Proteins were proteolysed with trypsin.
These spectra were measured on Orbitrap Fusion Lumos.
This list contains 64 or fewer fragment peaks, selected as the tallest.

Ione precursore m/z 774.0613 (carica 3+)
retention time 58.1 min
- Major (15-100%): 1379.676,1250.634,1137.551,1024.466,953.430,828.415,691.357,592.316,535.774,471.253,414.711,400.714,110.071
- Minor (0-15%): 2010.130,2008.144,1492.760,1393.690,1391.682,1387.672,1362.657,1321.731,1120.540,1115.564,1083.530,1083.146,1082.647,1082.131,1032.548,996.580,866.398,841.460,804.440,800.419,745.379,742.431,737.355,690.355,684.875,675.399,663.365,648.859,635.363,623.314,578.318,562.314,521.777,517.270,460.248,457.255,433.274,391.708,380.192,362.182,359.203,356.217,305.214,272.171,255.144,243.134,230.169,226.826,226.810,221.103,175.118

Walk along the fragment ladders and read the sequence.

Precursor m/z = 774.0613, charge = 3+, neutral mass = 2319.162 Da.

y series | from C-terminus | start H2O + H+ (19.018):
y1 175.118: +156.100 = R
y2 272.171: +97.053 = P
y3 359.203: +87.032 = S
y4 460.248: +101.045 = T
y5 623.314: +163.066 = Y
y6 737.355: +114.041 = N
y7 866.398: +129.043 = E
y8 953.430: +87.032 = S
y9 1024.466: +71.036 = A
y10 1137.551: +113.085 = L/I
y11 1250.634: +113.083 = L/I
y12 1379.676: +129.042 = E
y13 1492.760: +113.084 = L/I
Final y -> MH+: 827.41 = a gap, left open

b ions: N-terminus first, starting mass one proton (1.007):
b1 433.274: +432.267 = Q with the terminal +304.21
b2 562.314: +129.040 = E
b3 691.357: +129.043 = E
b4 828.415: +137.058 = H

Sequence matched: (tmtpro)-QEEHIELIASENYTSPR (theoretical mass 2319.167 Da). Note that the steps do not separate L from I.

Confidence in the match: 0.99
Ions assigned:
imm(H) 110.071
y1 175.118
internal IE 243.134
y2-NH3 255.144
y2 272.171
cleaved tag 305.214
internal IEL 356.217
y3 359.203
internal EHI-H2O 362.182
internal EHI 380.192
b4(2+) 414.711
b1 433.274
y4 460.248
b5(2+) 471.253
b6(2+) 535.774
b2 562.314
b7(2+) 592.316
y5 623.314
b8(2+) 648.859
a3 663.365
b3 691.357
y6 737.355
a4 800.419
b4 828.415
y7 866.398
y8 953.430
y9 1024.466
y10 1137.551
y11 1250.634
y12-NH3 1362.657
y12 1379.676
y13 1492.760